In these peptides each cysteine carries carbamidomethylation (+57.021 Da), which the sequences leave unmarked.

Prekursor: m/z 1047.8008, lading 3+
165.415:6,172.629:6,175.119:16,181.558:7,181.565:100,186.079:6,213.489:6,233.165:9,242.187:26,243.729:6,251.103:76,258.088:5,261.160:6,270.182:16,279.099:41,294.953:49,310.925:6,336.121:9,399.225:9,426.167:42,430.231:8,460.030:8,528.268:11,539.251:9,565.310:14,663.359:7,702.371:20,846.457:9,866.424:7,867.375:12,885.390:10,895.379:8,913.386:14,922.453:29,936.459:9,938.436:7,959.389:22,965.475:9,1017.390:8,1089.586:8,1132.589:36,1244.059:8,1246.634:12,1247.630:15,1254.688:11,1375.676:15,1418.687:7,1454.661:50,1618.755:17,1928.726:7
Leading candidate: DYFLYDGYEDEINEENPLGYHGYVAR
How sure: very likely
PTMs: none
Formula: C143H193N33O48
Calculated monoisotopic mass: 3140.3676 Da
Error: +4.1 ppm
Matched intensity: 42%
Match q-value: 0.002
Neutral mass: 3140.381 Da
Identified fragments:
165.415:6 ?,172.629:6 ?,175.119:16 y1,181.558:7 ?,181.565:100 ?,186.079:6 ?,213.489:6 ?,233.165:9 ?,242.187:26 ?,243.729:6 ?,251.103:76 a2,258.088:5 ?,261.160:6 ?,270.182:16 ?,279.099:41 b2,294.953:49 ?,310.925:6 ?,336.121:9 internal YDG,399.225:9 ?,426.167:42 b3,430.231:8 ?,460.030:8 ?,528.268:11 ?,539.251:9 b4,565.310:14 y5,663.359:7 ?,702.371:20 y6,846.457:9 ?,866.424:7 y15++,867.375:12 ?,885.390:10 ?,895.379:8 ?,913.386:14 ?,922.453:29 y8,936.459:9 ?,938.436:7 ?,959.389:22 ?,965.475:9 ?,1017.390:8 ?,1089.586:8 ?,1132.589:36 y10,1244.059:8 ?,1246.634:12 y11,1247.630:15 y11 isotope,1254.688:11 ?,1375.676:15 y12,1418.687:7 ?,1454.661:50 ?,1618.755:17 y14,1928.726:7 ?

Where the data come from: The sample under study is from Saccharomyces cerevisiae. The study measures how much alanine is wrongly incorporated into yeast proteins when cells express one of 57 alanine tRNAs with altered anticodons. Each strain carries a single-copy plasmid with one tRNA variant under doxycycline induction, and the proteome is analysed by LC-MS/MS to detect substitutions of the codon-specified amino acid by alanine. The sample: material: cells; medium: medium lacking leucine and uracil. Digested with trypsin. Acquisition details: instrument Orbitrap Eclipse, fragmentation HCD.